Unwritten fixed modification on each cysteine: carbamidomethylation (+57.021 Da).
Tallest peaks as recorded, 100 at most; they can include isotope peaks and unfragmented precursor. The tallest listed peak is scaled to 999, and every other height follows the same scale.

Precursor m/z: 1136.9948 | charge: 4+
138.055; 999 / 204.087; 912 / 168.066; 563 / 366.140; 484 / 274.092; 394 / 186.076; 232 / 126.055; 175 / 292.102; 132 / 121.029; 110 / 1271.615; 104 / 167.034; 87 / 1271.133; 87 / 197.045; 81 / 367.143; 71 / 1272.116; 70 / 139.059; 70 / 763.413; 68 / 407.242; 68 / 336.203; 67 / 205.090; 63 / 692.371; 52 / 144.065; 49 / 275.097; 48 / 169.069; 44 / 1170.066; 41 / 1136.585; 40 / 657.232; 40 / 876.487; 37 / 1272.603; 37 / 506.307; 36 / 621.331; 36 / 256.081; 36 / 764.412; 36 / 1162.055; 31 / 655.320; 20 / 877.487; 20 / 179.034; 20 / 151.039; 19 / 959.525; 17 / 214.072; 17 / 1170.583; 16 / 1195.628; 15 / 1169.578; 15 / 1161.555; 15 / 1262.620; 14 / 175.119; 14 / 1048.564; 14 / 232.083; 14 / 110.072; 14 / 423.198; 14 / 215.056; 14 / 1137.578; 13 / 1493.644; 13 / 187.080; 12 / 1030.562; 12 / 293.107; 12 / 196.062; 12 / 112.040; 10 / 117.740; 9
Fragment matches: y1 at 175.119 | b3 at 336.203 | b4 at 407.242 | b5 at 506.307 | b6 at 621.331 | b7 at 692.371 | b8 at 763.413 | b9 at 876.487 | b11 at 1048.564 | b12 at 1195.628 | b10-H2O at 959.525 | b11-H2O at 1030.562 | HexNAc fragment oxonium at 138.055 | HexNAc fragment oxonium at 144.065 | HexNAc-2H2O oxonium at 168.066 | HexNAc-H2O oxonium at 186.076 | HexNAc oxonium at 204.087 | NeuAc-H2O oxonium at 274.092 | NeuAc oxonium at 292.102 | HexHexNAc oxonium at 366.140 | HexHexNAcNeuAc oxonium at 657.232 | Y0++ at 1169.578 | Y1++ at 1271.133 | HAVD internal at 423.198 | immonium H at 110.072 | HexNAc fragment oxonium M+1 at 139.059 | HexNAc-2H2O oxonium M+1 at 169.069 | HexNAc-H2O oxonium M+1 at 187.080 | HexNAc oxonium M+1 at 205.090 | NeuAc-H2O oxonium M+1 at 275.097 | NeuAc oxonium M+1 at 293.107 | HexHexNAc oxonium M+1 at 367.143 | b8 M+1 at 764.412 | b9 M+1 at 877.487
Top candidate: VVHAVDAALTAFNAQSN[Glycan:HexNAc4Hex5NeuAc2]GSYFR at M+2
Estimated probability: 0.90
Mods: an N-glycan of composition HexNAc4Hex5NeuAc2 on N17
Calculated mass: 4541.9226 Da
Bond coverage: 10 of 21

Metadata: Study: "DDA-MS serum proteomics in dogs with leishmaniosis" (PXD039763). Organism(s): Canis lupus familiaris. The sample: material: serum; extract: SCX elution 100 mM NH4HCO3. Digest: trypsin. Mass spectrometer: Q Exactive.